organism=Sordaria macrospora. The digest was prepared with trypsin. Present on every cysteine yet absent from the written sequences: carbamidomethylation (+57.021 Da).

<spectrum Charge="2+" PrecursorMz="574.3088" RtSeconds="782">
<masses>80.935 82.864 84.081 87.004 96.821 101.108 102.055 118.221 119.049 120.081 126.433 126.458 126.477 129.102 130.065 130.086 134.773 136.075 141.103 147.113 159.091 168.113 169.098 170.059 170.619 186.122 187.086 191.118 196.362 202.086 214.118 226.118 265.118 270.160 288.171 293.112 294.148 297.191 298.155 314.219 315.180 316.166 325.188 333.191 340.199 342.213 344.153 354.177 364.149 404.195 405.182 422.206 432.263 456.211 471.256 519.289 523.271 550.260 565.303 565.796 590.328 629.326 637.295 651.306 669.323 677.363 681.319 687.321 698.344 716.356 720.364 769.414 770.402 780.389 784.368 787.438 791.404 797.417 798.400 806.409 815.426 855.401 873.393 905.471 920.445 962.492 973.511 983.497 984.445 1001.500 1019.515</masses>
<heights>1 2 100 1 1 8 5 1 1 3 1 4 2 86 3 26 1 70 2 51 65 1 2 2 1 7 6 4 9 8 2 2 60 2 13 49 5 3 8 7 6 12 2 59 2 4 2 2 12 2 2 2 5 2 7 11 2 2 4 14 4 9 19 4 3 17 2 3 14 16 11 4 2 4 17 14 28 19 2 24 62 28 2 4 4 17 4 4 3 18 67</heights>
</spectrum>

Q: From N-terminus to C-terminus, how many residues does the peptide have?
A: 11 residues.

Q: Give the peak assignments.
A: y1 (147.11); y2 (333.19); y3 (432.26); y4 (519.29); y5 (590.33); y6 (677.36); y7 (806.41); y8 (905.47); y9 (962.49); y10 (1019.52); b2 (186.12); b4 (342.21); b5 (471.26); b7 (629.33); b8 (716.36); b9 (815.43); b10 (1001.50); y1-H2O (129.10); y1-NH3 (130.09); y2-H2O (315.18); y2-NH3 (316.17); b2-H2O (168.11); b2-NH3 (169.10); b3-NH3 (226.12); b4-NH3 (325.19); b8-H2O (698.34); b9-H2O (797.42); b9-NH3 (798.40); b10-H2O (983.50); a1 (101.11); a4 (314.22); a10 (973.51); parent-H2O(2+) (565.30); parent-NH3(2+) (565.80); int GGV (214.12); imm K-NH3 (84.08); imm E (102.06); imm W (159.09)

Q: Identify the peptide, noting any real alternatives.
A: KGGVESASVWK, probability 0.99
Likely co-fragmented peptide: YEAFSQQM[+15.9949]K (2+, m/z 574.26): b2 (293.11); y2 (294.15); b3 (364.15); y3 (422.21); y5 (637.30); y6 (784.37); y7 (855.40); y8 (984.45)